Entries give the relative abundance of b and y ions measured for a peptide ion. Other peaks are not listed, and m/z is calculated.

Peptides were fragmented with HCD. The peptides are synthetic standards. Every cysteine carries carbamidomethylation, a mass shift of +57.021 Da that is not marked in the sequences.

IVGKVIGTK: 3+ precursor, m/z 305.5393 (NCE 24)
147.1128	14	y1
213.1598	9	b2
248.1605	3	y2
305.1819	36	y3
323.2183	9	y6++
351.7291	75	y7++
398.2762	5	b4
401.2633	100	y8++
418.2660	24	y4
497.3446	3	b5
517.3344	44	y5
645.4294	5	y6
702.4509	37	y7

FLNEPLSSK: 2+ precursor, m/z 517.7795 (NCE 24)
147.1128	1	y1
234.1448	3	y2
261.1598	39	b2
266.1605	1	y5++
321.1768	5	y3
375.2027	8	b3
387.7032	3	y7++
434.2609	1	y4
444.2453	5	y8++
504.2453	7	b4
531.3137	27	y5
601.2980	1	b5
660.3563	12	y6
714.3821	1	b6
774.3992	100	y7
801.4141	1	b7
887.4833	10	y8

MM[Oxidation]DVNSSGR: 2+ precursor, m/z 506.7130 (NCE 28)
175.1190	17	y1
279.0832	27	b2
394.1101	18	b3
441.1927	31	y8++
520.2474	51	y5
619.3158	30	y6
734.3428	100	y7
881.3782	25	y8

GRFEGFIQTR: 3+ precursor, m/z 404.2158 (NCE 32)
175.1190	18	y1
214.1299	4	b2
276.1666	15	y2
361.1983	3	b3
361.2032	3	y6++
404.2252	100	y3
490.2408	9	b4
517.3093	31	y4
547.2623	39	b5
664.3777	2	y5
694.3307	41	b6
721.3992	2	y6
807.4148	2	b7

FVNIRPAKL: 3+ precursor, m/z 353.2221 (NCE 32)
132.1019	63	y1
247.1441	13	b2
260.1969	34	y2
292.6976	6	y5++
331.2340	4	y3
349.2396	6	y6++
406.2610	31	y7++
428.2867	24	y4
455.7953	14	y8++
584.3879	65	y5
697.4719	65	y6
811.5148	100	y7

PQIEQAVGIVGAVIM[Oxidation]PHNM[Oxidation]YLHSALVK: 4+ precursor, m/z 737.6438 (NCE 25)
147.1128	2	y1
226.1186	3	b2
339.2027	2	b3
468.2453	3	b4
562.6216	2	y14+++
595.6444	3	y15+++
596.3038	5	b5
619.3234	4	y16+++
638.3306	9	y17+++
664.8427	2	y11++
667.3409	16	b6
671.3534	23	y18+++
713.3690	11	y12++
766.4094	12	b7
786.8867	6	y13++
823.4308	51	b8
843.4287	26	y14++
892.9630	20	y15++
901.4646	2	b25+++
928.4815	21	y16++
934.4874	2	b26+++
935.9958	3	b18++
936.5149	34	b9
956.9922	100	y17++
1006.5264	27	y18++
1035.5834	3	b10
1091.5792	7	y20++
1092.6047	7	b11
1163.6418	2	b12

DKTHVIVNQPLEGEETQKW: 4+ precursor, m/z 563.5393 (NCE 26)
205.0972	59	y1
281.6528	2	y4++
333.1921	7	y2
345.8576	8	b9+++
347.6978	1	b6++
378.2085	6	b10+++
397.2320	1	b7++
415.9032	2	b11+++
439.2061	3	y7++
454.2534	7	b8++
458.9174	2	b12+++
461.2507	4	y3
482.2358	1	b4
503.7274	1	y8++
518.2827	100	b9++
562.2984	9	y4
566.8091	14	b10++
581.3042	2	b5
608.7958	5	y10++
623.3511	9	b11++
687.8724	7	b12++
691.3409	8	y5
694.3882	4	b6
716.3832	4	b13++
780.9045	5	b14++
793.4567	3	b7
820.3835	2	y6
877.4050	15	y7
907.4996	1	b8
959.9789	1	b17++
1006.4476	18	y8
1035.5582	4	b9

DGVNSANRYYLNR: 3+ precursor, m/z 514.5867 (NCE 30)
173.0557	5	b2
175.1190	9	y1
272.1241	6	b3
402.2459	1	y3
442.7405	2	y6++
499.7620	6	y7++
535.2805	13	y8++
565.3093	2	y4
578.7965	25	y9++
627.2991	25	b11++
635.8180	100	y10++
685.3522	9	y11++
713.8629	5	y12++
728.3726	2	y5

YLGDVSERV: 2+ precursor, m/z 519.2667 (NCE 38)
118.0863	1	y1
274.1874	10	y2
277.1547	9	b2
334.1761	1	b3
403.2299	3	y3
449.2031	1	b4
490.2620	36	y4
589.3304	55	y5
704.3574	9	y6
761.3788	100	y7
874.4629	20	y8